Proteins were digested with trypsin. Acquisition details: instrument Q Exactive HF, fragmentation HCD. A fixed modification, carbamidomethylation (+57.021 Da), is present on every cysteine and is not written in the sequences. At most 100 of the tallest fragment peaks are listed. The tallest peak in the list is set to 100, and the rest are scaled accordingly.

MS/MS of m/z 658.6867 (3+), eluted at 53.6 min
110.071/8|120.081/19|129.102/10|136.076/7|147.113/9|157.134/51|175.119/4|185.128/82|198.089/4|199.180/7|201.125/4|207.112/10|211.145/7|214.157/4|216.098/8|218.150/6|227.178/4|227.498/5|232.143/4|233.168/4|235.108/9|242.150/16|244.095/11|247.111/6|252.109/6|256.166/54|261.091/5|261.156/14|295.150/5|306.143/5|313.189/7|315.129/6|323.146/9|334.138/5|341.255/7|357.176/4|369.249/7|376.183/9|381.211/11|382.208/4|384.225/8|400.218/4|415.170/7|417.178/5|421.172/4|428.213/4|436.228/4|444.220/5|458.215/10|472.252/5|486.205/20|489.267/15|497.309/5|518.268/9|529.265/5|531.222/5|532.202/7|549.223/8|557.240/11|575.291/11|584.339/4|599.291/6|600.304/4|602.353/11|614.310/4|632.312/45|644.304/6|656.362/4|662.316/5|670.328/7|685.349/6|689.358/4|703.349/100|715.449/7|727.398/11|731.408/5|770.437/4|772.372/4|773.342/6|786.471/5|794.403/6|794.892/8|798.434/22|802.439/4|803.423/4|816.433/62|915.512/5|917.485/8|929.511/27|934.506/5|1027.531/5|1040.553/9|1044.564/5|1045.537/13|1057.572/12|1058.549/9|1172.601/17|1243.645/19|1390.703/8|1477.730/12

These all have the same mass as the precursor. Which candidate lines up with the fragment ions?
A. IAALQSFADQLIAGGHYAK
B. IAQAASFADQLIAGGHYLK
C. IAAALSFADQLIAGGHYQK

IAALQSFADQLIAGGHYAK, candidate A. Ion types: b and y; matched: 23 for A, 5 for B and 5 for C.

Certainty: near certain, 99%
Ion assignments: 147.11 is y1; 218.15 is y2; 381.21 is y3; 518.27 is y4; 575.29 is y5; 632.31 is y6; 703.35 is y7; 816.43 is y8; 929.51 is y9; 1057.57 is y10; 1172.60 is y11; 1243.65 is y12; 1390.70 is y13; 1477.73 is y14; 185.13 is b2; 256.17 is b3; 369.25 is b4; 497.31 is b5; 584.34 is b6; 731.41 is b7; 802.44 is b8; 917.49 is b9; 1045.54 is b10; 129.10 is y1-18; 201.13 is y2-17; 1040.55 is y10-17; 794.40 is y15-18^2+; 794.89 is y15-17^2+; 1027.53 is b10-18; 157.13 is a2; 341.26 is a4; 198.09 is int QS-18; 207.11 is int SF-28; 216.10 is int QS; 235.11 is int SF; 242.15 is int LQ; 252.11 is int GGH; 306.14 is int SFA; 315.13 is int ADQ; 323.15 is int AGGH; 334.14 is int FAD; 357.18 is int DQL; 384.23 is int AALQ; 400.22 is int ALQS; 415.17 is int GGHY; 421.17 is int SFAD; 428.21 is int ADQL; 110.07 is H immonium; 120.08 is F immonium; 136.08 is Y immonium